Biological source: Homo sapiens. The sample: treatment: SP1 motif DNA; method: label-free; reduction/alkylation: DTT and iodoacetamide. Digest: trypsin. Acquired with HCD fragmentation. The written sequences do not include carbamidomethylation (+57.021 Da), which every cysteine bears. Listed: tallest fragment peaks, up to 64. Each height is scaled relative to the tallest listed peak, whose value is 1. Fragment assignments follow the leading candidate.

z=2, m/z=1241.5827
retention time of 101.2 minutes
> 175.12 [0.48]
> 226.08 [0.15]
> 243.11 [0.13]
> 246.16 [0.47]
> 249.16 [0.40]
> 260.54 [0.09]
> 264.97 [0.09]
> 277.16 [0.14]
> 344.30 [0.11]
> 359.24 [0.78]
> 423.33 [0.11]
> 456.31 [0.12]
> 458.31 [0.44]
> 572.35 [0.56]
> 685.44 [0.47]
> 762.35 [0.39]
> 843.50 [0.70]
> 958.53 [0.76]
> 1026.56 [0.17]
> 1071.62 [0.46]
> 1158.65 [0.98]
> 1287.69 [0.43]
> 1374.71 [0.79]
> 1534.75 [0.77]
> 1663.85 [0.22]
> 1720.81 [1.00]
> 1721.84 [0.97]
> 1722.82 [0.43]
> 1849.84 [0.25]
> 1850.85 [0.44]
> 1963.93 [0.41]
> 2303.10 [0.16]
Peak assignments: 175.12 y1 +R | 246.16 y2 +A | 359.24 y3 +L | 458.31 y4 +V | 572.35 y5 +N | 685.44 y6 +L | 843.50 y8 +SA | 958.53 y9 +D | 1071.62 y10 +L | 1158.65 y11 +S | 1287.69 y12 +E | 1374.71 y13 +S | 1534.75 y14 +C | 1720.81 y16 +GE | 1849.84 y17 +E | 1963.93 y18 +N | 277.16 b2 +YL | 762.35 b6 | 249.16 a2 | 243.11 internal NQ | 1850.85 y17 M+1
Proposed peptide: YLNQNEGECSESLDSALNVLAR
Confidence: very high
Chemical formula: C102H164N30O40S | Theoretical neutral mass: 2481.1442 Da | Precursor error: +2.7 ppm | Explained intensity: 81% | Backbone bonds with an ion: 17 of 21 | Taxon: Homo sapiens | Observed mass: 2481.151 Da | Residues whose order the peaks leave open: Y1-L2, N3-Q4, G7-E8, S15-A16